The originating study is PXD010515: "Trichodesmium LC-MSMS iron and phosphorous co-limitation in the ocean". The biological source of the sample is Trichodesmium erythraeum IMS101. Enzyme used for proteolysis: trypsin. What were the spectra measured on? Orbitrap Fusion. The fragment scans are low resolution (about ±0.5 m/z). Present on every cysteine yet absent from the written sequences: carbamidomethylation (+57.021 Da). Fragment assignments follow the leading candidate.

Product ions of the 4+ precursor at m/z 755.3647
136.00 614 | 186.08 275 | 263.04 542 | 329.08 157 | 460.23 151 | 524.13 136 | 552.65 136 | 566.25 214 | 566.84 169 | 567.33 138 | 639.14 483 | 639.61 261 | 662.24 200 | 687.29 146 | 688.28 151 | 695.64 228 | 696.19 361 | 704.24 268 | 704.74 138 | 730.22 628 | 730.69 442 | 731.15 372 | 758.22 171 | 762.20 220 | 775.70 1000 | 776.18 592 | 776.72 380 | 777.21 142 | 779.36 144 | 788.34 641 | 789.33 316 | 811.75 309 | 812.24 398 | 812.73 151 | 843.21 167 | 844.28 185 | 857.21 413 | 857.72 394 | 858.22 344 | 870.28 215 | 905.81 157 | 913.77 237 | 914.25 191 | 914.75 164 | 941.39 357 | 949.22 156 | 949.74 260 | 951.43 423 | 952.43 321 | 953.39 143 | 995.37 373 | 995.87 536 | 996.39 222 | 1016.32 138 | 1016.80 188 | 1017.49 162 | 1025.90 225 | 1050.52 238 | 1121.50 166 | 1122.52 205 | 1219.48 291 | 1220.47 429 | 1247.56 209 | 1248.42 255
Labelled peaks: y4 at 460.23, y7 +TNL at 788.34, y8 +Y at 951.43, y9 +V at 1050.52, y10 +A at 1121.50, b10++ at 524.13, b12++ +TE at 639.14, b13++ +L at 696.19, b14++ +C at 775.70, b15++ +Y at 857.21, b16++ +L at 914.25, b17++ +A at 949.74, Imm-Y at 136.00, y7 iso1 at 789.33, y8 iso1 at 952.43
Match: GSHSM[Oxidation]SGYHSTELCYLAAVYTNLLVTK
Confidence in the match: probable, 90%
Modifications: oxidation on M5; Chemical formula: C132H204N34O43S2; Monoisotopic mass: 3017.4263 Da; Precursor mass error: +1.1 ppm; Share of listed intensity explained: 31%; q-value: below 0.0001; Protein match: N-acyl-D-glucosamine 2-epimerase (Tery_5018, Q10UZ4); Organism: Trichodesmium erythraeum; Measured neutral mass: 3017.430 Da; Order not fixed by the main ion series: G1-S10, T11-E12, T21-L23, L24-K27